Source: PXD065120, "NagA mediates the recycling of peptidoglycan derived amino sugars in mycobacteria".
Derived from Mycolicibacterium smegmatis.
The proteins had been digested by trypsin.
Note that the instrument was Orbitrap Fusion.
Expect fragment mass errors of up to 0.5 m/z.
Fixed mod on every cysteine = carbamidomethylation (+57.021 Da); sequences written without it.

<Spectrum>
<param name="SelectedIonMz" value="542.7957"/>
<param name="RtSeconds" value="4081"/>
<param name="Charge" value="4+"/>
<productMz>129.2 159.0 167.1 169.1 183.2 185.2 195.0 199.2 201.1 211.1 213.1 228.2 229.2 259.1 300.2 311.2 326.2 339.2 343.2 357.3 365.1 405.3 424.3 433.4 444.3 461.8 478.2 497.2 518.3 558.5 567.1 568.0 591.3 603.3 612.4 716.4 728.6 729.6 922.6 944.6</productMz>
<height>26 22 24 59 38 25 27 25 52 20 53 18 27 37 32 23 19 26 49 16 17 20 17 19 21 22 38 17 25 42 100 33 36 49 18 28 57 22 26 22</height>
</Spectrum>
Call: EQVLSAPDPVPLGHHIFGVR (prob. 0.85)
Elemental formula: C99H154N28O27
Monoisotopic mass: 2167.1538 Da
Error: -0.1 ppm
Matched intensity: 23%
Backbone bonds with an ion: 7 of 19
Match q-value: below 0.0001
Observed mass: 2167.154 Da
Order not shown by the fragments: E1-V3, L4-P11, F17-R20
Matched peaks: 339.2 b3-H2O; 357.3 b3; 433.4 y7++; 461.8 y8++; 478.2 y4; 518.3 y9++; 591.3 y5; 728.6 y6; 729.6 y6 iso1; 922.6 y8